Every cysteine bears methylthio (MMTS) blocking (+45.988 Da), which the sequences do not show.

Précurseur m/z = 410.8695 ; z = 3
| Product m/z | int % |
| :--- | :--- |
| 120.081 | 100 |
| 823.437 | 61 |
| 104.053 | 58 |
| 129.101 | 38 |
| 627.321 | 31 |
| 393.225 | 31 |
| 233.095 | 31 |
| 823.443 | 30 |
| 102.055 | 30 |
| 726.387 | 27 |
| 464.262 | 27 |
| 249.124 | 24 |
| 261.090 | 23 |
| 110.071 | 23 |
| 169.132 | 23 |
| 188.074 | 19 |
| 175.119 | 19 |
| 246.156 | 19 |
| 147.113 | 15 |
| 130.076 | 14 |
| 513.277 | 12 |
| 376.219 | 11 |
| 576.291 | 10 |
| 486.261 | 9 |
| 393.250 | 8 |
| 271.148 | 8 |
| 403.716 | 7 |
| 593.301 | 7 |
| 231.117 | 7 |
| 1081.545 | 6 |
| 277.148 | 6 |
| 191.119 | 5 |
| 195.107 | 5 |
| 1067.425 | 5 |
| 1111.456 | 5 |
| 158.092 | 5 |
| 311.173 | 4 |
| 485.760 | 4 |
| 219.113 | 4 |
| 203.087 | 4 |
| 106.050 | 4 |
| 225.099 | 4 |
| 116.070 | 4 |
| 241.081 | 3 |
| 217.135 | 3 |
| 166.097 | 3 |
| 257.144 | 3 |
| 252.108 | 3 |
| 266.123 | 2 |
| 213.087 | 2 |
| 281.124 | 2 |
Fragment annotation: 147.11 (y1), 376.22 (y4), 513.28 (y5), 257.14 (y5++), 627.32 (y6), 726.39 (y7), 823.44 (y8), 485.76 (y9++), 261.09 (b2), 129.10 (y1-H2O), 116.07 (y2-NH3++), 403.72 (y8-NH3++), 1081.55 (y10-H2O), 233.10 (a2), 252.11 (int. NH), 266.12 (int. HGA), 311.17 (int. PVN), 576.29 (int. PVNHGA), 102.06 (Imm-E), 104.05 (Imm-M), 110.07 (Imm-H), 120.08 (Imm-F)
Peptide candidates:
1) MEFPVNHGATK | 99%
Formula: C54H83N15O16S
Calculated monoisotopic mass: 1229.5863 Da
Precursor error: +0.3 ppm
Bond coverage: 7 of 10
Measured neutral mass: 1229.587 Da
Order not shown by the fragments: M1-E2, G8-T10

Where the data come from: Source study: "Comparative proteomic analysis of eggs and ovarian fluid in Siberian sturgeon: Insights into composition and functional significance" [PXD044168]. Species of origin: Acipenser baerii. The peptides result from digestion with trypsin. The mass spectrometer used for acquisition was Orbitrap Exploris 480.